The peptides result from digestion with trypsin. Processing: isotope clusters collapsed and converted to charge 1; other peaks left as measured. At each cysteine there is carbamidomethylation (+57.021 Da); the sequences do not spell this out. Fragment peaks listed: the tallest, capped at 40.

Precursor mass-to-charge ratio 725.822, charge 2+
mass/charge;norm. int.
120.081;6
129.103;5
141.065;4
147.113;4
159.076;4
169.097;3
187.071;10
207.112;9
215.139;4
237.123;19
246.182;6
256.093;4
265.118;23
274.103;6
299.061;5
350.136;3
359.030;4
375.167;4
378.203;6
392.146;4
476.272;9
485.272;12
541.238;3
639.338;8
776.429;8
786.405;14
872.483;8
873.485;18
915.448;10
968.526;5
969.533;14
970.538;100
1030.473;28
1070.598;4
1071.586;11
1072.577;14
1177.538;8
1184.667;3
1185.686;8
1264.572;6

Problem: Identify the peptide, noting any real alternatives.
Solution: ADSFDEFYTEVK [0.99]

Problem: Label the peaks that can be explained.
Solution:
* 147.11 = y1
* 246.18 = y2
* 476.27 = y4
* 639.34 = y5
* 786.41 = y6
* 915.45 = y7
* 1030.47 = y8
* 1177.54 = y9
* 1264.57 = y10
* 187.07 = b2
* 274.10 = b3
* 129.10 = y1-H2O
* 256.09 = b3-H2O
* 159.08 = a2
* 350.14 = DSF internal
* 392.15 = FDE internal
* 120.08 = immonium F

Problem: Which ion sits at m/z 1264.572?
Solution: m/z 1264.572 is y10: the last 10 residues (SFDEFYTEVK), charge 1+.

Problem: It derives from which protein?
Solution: DnaJ homolog subfamily C member 8 (LOC113500649, A0A7E5W9J1, Trichoplusia ni), residues 11 to 22.

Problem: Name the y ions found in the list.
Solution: y1, y2, y4, y5, y6, y7, y8, y9 and y10.